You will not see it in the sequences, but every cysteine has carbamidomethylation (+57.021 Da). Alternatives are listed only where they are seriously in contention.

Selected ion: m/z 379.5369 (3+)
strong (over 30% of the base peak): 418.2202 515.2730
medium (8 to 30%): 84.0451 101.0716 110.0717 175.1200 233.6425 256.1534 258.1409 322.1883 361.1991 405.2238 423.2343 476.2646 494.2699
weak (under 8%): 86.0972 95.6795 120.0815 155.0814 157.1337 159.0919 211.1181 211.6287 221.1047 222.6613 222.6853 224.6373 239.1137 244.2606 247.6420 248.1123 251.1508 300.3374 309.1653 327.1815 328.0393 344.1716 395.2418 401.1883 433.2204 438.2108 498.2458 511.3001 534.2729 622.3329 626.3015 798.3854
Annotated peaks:
  175.12 y1
  361.20 y2
  418.22 y3
  515.27 y4
  258.14 y4++
  322.19 b3
  423.23 b4
  494.27 b5
  247.64 b5++
  622.33 b6
  344.17 y2-NH3
  498.25 y4-NH3
  626.30 y5-NH3
  798.39 y7-NH3
  405.22 b4-H2O
  476.26 b5-H2O
  157.13 a2
  395.24 a4
  155.08 int(PG)
  211.12 int(HT-CO)
  221.10 int(HT-H2O)
  239.11 int(HT)
  251.15 int(IH)
  438.21 int(HTAQ)
  84.05 Q-NH3 immonium
  86.10 L/I immonium
  101.07 Q immonium
  110.07 H immonium
  159.09 W immonium
Rank 1: AIHTAQPGWR 0.99
Modified residues: none
Molecular formula: C51H77N17O13
Calculated mass: 1135.5887 Da
Intensity explained: 87%
Backbone bonds with an ion: 7 of 9
Measured neutral mass: 1135.589 Da

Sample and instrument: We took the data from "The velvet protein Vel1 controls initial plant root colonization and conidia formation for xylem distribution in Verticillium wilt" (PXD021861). Taxonomy: Verticillium dahliae JR2. Sample details: strain: JR2; material: mycelium; medium: potato dextrose medium; time: 72 h growth; extract: GFP-Trap affinity pull-down. Digestion enzyme: trypsin. Mass spectrometer: Q Exactive HF. Processing: isotope clusters collapsed and converted to charge 1; other peaks left as measured.